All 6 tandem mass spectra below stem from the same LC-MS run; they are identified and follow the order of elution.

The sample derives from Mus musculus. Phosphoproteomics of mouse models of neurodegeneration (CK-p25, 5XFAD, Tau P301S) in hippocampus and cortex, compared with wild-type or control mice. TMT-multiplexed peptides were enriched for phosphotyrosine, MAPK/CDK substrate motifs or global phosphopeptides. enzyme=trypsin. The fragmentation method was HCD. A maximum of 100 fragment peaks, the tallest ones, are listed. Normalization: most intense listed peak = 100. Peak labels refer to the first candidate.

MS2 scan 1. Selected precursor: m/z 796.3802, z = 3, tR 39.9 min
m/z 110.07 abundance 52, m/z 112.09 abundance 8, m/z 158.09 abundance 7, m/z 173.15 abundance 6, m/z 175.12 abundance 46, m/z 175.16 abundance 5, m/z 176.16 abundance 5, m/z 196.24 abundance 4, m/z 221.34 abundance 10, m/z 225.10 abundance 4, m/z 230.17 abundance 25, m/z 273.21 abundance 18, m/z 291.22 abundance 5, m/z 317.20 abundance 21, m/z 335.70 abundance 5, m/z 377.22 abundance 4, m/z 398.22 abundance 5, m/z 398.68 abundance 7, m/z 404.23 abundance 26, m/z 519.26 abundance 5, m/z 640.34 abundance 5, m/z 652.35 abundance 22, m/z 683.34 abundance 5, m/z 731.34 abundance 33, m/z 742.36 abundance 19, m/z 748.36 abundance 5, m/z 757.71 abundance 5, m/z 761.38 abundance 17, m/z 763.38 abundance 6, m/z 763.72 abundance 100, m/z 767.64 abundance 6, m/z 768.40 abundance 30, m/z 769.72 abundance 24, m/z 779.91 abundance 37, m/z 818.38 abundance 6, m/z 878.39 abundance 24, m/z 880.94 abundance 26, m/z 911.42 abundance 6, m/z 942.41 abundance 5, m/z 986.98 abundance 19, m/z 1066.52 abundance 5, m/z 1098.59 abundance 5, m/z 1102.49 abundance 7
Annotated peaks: 112.09 = Imm-R-NH3 | 158.09 = y_1-NH3 | 175.12 = y_1 | 230.17 = tag ion | 317.20 = b_1 | 652.35 = y_12++ | 731.34 = b_5 | 761.38 = b_13-H3PO4++ | 763.72 = parent-H3PO4+++ | 768.40 = y_7 | 779.91 = y_15-H3PO4++ | 818.38 = b_6 | 880.94 = y_17-H3PO4++ | 986.98 = y_19-H3PO4++
Possible peptides:
#1 [TMT6plex]-SPDSDSVS[Phospho]PGPQRPPPSSQR (highly likely, 85%)
#2 another sequence or form (less likely, 15%)
Theoretical neutral mass: 2386.1117 Da
From protein: Zinc finger RNA binding protein 2 (Zfr2, E9Q5M4)
Position in protein: 130-149
Residues whose order the peaks leave open: P2-D5, V7-S8, P9-R13, P14-Q19

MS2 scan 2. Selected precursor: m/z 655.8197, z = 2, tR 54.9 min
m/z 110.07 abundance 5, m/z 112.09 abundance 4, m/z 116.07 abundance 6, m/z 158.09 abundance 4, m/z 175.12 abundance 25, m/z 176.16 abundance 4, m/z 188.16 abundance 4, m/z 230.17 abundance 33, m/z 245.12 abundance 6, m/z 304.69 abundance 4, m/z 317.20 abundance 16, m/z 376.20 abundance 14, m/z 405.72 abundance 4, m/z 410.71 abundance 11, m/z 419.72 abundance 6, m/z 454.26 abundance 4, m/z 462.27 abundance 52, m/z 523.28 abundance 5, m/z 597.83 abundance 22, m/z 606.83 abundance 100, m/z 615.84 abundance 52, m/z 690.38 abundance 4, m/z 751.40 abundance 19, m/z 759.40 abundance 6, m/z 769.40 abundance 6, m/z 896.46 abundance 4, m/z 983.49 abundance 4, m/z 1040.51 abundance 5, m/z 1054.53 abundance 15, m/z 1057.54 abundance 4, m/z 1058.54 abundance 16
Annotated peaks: 110.07 = Imm-H | 112.09 = Imm-R-NH3 | 158.09 = y_1-NH3 | 175.12 = y_1 | 230.17 = tag ion | 245.12 = y_2-NH3 | 317.20 = b_1 | 376.20 = b_5-H3PO4++ | 419.72 = b_6-H3PO4++ | 454.26 = b_2 | 462.27 = y_4 | 523.28 = b_3-H3PO4 | 606.83 = parent-H3PO4++ | 690.38 = y_6 | 751.40 = b_5-H3PO4 | 759.40 = y_7-H3PO4 | 896.46 = y_8-H3PO4
Possible peptides:
#1 [TMT6plex]-SHS[Phospho]LDSLSR (almost certain, 99%)
Theoretical neutral mass: 1309.6230 Da
From protein: Coiled-coil domain-containing protein 177 (Ccdc177, Q3UHB8)
Position in protein: 229-237
Residues whose order the peaks leave open: L4-D5, S6-S8

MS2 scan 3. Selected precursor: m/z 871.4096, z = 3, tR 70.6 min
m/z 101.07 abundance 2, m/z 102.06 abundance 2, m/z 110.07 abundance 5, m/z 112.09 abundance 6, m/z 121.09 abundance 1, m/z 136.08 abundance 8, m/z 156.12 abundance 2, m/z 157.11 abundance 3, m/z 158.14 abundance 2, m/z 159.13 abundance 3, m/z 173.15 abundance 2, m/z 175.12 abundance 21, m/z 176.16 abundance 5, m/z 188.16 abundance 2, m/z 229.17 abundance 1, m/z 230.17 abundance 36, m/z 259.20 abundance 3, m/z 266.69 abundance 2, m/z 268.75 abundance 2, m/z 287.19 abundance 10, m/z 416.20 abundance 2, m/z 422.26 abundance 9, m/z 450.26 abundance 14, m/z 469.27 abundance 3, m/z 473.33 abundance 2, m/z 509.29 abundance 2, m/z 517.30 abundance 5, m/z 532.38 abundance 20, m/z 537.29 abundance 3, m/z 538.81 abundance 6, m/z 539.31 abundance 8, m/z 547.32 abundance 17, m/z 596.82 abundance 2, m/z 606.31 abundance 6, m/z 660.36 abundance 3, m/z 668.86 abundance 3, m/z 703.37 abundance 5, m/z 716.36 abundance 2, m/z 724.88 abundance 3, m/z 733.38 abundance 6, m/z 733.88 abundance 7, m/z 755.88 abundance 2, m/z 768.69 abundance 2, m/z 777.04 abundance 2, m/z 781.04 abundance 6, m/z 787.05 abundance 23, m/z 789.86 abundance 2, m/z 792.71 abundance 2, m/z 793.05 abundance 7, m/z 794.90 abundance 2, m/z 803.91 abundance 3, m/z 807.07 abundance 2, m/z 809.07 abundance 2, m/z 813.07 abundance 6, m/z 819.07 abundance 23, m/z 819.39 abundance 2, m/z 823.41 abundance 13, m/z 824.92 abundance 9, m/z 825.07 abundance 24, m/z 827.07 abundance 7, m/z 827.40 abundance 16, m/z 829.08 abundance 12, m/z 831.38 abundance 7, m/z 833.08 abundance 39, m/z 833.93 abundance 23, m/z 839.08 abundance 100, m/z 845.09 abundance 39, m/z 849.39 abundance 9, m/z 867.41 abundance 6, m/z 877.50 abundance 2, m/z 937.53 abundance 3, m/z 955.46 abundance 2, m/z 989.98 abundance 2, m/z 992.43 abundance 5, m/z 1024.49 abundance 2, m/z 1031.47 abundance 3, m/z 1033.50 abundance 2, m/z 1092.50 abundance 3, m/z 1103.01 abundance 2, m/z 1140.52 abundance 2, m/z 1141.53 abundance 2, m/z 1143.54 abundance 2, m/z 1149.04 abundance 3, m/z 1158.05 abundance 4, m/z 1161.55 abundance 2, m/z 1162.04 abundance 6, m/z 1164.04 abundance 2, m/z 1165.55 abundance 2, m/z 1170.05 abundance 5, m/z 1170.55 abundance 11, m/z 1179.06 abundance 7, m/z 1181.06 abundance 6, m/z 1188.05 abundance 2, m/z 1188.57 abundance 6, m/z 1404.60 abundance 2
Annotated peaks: 101.07 = Imm-Q | 102.06 = Imm-E | 112.09 = Imm-R-NH3 | 136.08 = Imm-Y | 157.11 = y_1-H2O | 175.12 = y_1 | 230.17 = tag ion | 259.20 = a_1 | 266.69 = y_2++ | 287.19 = b_1 | 422.26 = a_2 | 450.26 = b_2 | 469.27 = y_5++ | 509.29 = a_3 | 532.38 = y_2 | 537.29 = b_3 | 538.81 = y_6-NH3++ | 539.31 = y_6-NH3++ iso1 | 547.32 = y_6++ | 606.31 = b_4-H3PO4 | 668.86 = y_8++ | 724.88 = y_9-NH3++ | 733.38 = y_9++ | 733.88 = y_9++ iso1 | 824.92 = y_11-NH3++ | 849.39 = b_6-H3PO4 | 937.53 = y_5
Possible peptides:
#1 [TMT6plex]-GYSS[Phospho]QDAEEQDREFEK[TMT6plex]R (almost certain, 98%)
Theoretical neutral mass: 2611.1957 Da
From protein: 182 kDa tankyrase-1-binding protein (Tnks1bp1, P58871)
Position in protein: 909-925
Residues whose order the peaks leave open: S4-E8, Q10-D11, E13-E15

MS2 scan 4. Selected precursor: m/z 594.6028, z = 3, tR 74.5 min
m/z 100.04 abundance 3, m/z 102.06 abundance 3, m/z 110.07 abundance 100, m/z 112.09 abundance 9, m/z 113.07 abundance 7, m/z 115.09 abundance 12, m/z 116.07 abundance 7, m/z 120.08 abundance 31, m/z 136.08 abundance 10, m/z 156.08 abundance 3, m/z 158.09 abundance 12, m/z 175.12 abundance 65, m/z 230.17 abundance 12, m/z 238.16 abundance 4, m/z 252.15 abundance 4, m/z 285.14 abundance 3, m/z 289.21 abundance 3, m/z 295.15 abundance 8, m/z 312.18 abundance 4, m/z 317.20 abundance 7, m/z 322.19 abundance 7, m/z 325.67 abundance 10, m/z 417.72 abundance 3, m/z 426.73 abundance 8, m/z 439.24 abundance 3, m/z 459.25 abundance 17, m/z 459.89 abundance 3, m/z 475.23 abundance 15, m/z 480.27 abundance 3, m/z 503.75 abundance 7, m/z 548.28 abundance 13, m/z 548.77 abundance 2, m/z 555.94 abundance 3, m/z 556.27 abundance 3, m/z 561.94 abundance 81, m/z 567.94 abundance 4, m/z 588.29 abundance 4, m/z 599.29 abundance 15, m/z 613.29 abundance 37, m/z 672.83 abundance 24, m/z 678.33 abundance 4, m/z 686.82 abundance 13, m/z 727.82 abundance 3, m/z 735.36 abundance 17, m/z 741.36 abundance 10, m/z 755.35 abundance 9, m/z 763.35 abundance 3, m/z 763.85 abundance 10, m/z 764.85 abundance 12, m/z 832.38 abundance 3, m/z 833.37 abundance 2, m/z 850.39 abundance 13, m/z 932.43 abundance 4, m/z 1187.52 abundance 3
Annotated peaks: 102.06 = Imm-E | 110.07 = Imm-H | 112.09 = Imm-R-NH3 | 120.08 = Imm-F | 136.08 = Imm-Y | 158.09 = y_1-NH3 | 175.12 = y_1 | 230.17 = tag ion | 285.14 = int. FH | 289.21 = a_1 | 295.15 = y_2-NH3 | 312.18 = y_2 | 317.20 = b_1 | 417.72 = b_5-H3PO4++ | 459.25 = y_3 | 475.23 = b_6-H3PO4++ | 480.27 = b_2 | 503.75 = y_7++ | 548.77 = b_7-H3PO4++ | 561.94 = parent-H3PO4+++ | 588.29 = y_4 | 613.29 = b_8-H3PO4++ | 678.33 = b_4-H3PO4 | 686.82 = b_9-H3PO4++ | 735.36 = y_5 | 832.38 = y_6-H2O | 833.37 = y_6-NH3 | 850.39 = y_6
Possible peptides:
#1 [TMT6plex]-SYS[Phospho]ERDFEFHR (almost certain, 98%)
Theoretical neutral mass: 1780.7773 Da
From protein: Anion exchange protein 3 (Slc4a3, P16283)
Position in protein: 65-75
Residues whose order the peaks leave open: S3-E4

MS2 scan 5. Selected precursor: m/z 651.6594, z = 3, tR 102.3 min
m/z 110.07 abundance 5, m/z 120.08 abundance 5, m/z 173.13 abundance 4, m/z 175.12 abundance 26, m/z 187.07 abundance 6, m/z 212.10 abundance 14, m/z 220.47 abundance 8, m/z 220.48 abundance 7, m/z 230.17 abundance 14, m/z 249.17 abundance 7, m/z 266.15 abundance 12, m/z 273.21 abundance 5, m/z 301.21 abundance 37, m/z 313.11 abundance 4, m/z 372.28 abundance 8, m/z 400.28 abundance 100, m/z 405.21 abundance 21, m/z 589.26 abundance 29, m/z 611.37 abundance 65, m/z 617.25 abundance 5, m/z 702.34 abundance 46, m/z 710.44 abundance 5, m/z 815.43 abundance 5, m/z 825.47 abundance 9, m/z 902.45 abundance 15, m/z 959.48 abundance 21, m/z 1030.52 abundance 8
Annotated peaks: 175.12 = y_1 | 187.07 = int. DA | 212.10 = int. PN | 230.17 = tag ion | 273.21 = a_1 | 301.21 = b_1 | 372.28 = a_2 | 400.28 = b_2 | 405.21 = y_3 | 589.26 = y_5-H3PO4 | 611.37 = b_4 | 702.34 = y_6-H3PO4 | 710.44 = b_5 | 815.43 = y_7-H3PO4 | 825.47 = b_6 | 902.45 = y_8-H3PO4 | 959.48 = y_9-H3PO4 | 1030.52 = y_10-H3PO4
Possible peptides:
#1 [TMT6plex]-AVPNVDAGSIIS[Phospho]DTER (almost certain, 98%)
Theoretical neutral mass: 1951.9455 Da
From protein: Neurobeachin (Nbea, Q9EPN1)
Position in protein: 1241-1256
Residues whose order the peaks leave open: P3-N4, A7-D13, T14-E15

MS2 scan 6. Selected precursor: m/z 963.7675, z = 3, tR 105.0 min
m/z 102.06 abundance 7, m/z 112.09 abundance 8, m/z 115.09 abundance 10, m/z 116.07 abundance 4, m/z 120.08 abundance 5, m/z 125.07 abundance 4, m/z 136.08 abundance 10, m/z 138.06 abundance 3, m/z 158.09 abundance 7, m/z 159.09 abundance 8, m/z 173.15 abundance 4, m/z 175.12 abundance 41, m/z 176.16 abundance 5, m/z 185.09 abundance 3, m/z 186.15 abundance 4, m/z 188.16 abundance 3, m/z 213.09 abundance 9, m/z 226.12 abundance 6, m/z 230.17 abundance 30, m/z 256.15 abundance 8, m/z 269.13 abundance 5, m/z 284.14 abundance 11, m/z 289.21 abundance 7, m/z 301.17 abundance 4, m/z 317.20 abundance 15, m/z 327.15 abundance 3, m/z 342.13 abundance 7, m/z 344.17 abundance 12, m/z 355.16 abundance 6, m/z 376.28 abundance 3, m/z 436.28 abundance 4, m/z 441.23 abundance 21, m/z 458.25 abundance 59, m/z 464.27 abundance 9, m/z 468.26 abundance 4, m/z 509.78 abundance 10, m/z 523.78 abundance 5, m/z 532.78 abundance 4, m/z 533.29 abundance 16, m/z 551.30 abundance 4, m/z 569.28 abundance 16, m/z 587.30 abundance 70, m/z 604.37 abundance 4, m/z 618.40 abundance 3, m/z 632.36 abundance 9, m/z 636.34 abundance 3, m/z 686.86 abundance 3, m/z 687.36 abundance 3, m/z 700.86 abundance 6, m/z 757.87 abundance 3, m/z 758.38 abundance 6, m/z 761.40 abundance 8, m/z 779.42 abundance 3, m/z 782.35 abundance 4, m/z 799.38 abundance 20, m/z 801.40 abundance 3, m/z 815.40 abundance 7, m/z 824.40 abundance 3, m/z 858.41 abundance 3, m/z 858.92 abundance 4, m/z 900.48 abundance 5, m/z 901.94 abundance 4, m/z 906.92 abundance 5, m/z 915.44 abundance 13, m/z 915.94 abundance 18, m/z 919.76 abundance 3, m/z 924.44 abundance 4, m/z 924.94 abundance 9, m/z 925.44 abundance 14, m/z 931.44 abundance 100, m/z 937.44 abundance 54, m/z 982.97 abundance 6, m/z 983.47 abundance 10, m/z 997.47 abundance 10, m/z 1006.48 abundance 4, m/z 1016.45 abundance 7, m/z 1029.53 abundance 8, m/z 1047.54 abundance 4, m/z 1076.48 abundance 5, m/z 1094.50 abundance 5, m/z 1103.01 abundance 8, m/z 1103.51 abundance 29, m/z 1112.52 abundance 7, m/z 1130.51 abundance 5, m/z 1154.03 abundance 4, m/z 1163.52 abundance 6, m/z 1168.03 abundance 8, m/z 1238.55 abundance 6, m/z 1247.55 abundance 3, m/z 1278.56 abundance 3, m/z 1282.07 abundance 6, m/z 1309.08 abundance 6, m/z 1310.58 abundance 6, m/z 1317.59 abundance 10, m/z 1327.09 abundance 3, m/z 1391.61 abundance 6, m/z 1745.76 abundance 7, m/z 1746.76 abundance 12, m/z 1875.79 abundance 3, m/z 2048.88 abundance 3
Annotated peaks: 102.06 = Imm-E | 112.09 = Imm-R-NH3 | 120.08 = Imm-F | 136.08 = Imm-Y | 158.09 = y_1-NH3 | 159.09 = Imm-W | 175.12 = y_1 | 185.09 = int. PD-CO | 213.09 = int. PD | 226.12 = int. PQ | 230.17 = tag ion | 256.15 = int. PW-CO | 284.14 = int. PW | 289.21 = a_1 | 317.20 = b_1 | 342.13 = int. PDE | 344.17 = y_2-NH3 | 355.16 = int. EPQ | 436.28 = a_2 | 441.23 = y_3-NH3 | 458.25 = y_3 | 464.27 = b_2 | 523.78 = b_7-H3PO4++ | 533.29 = b_3-H3PO4 | 569.28 = y_4-H2O | 587.30 = y_4 | 632.36 = b_4-H3PO4 | 636.34 = b_9-H3PO4++ | 700.86 = b_10-H3PO4++ | 757.87 = b_11-H3PO4++ | 761.40 = b_5-H3PO4 | 782.35 = y_6-NH3 | 799.38 = y_6 | 858.41 = b_13-H3PO4++ | 858.92 = b_13-H3PO4++ iso1 | 915.44 = b_14-H3PO4++ | 915.94 = b_14-H3PO4++ iso1 | 997.47 = b_6-H2O | 1076.48 = y_8 | 1103.01 = b_17-H3PO4++ | 1163.52 = y_9 | 1391.61 = y_11 | 1745.76 = y_14 | 1746.76 = y_14 iso1
Possible peptides:
#1 [TMT6plex]-SFS[Phospho]VEREPQENNSNYPDEPWR (almost certain, 99%)
Theoretical neutral mass: 2888.2606 Da
From protein: RalBP1-associated Eps domain-containing protein 2 (Reps2, Q80XA6)
Position in protein: 243-263
Residues whose order the peaks leave open: S3-E7, P8-E10, N14-Y15, P16-D17, P19-W20